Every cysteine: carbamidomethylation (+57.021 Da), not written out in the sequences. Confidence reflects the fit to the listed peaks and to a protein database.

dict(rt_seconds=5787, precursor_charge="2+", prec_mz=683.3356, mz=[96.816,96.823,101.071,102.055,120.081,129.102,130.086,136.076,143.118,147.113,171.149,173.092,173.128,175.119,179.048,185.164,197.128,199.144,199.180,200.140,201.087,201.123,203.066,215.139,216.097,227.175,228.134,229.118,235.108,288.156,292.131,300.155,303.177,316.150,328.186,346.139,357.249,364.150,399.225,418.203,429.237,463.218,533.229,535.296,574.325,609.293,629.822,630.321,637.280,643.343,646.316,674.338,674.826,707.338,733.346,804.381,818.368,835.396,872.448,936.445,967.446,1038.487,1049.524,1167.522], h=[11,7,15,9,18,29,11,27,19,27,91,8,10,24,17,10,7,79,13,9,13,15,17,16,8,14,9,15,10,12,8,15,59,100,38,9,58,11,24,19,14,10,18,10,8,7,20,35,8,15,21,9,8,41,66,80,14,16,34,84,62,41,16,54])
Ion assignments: 175.119 -> y1+ | 303.177 -> y2+ | 418.203 -> y3+ | 533.229 -> y4+ | 646.316 -> y5+ | 733.346 -> y6+ | 804.381 -> y7+ | 967.446 -> y8+ | 1038.487 -> y9+ | 1167.522 -> y10+ | 199.144 -> b2+ | 328.186 -> b3+ | 399.225 -> b4+ | 171.149 -> a2+ | 674.338 -> p-H2O++ | 674.826 -> p-NH3++ | 173.092 -> internal EA-CO | 173.128 -> internal SL-CO | 201.087 -> internal EA | 201.123 -> internal SL | 229.118 -> internal VE | 235.108 -> internal AY | 300.155 -> internal VEA | 316.150 -> internal SLD | 346.139 -> internal EAY-H2O | 364.150 -> internal EAY | 463.218 -> internal VEAY | 101.071 -> Q immonium | 102.055 -> E immonium | 136.076 -> Y immonium
Putative peptide: VVEAYASLDDQR
Posterior probability: 0.99
Not ruled out: none
Formula: C58H92N16O22
Calculated mass: 1364.6572 Da
Explained intensity: 60%
Backbone bonds with an ion: 10 of 11
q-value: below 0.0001

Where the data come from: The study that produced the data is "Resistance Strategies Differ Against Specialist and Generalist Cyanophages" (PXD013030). The proteins were cleaved with trypsin. Data were collected with HCD fragmentation on Q Exactive.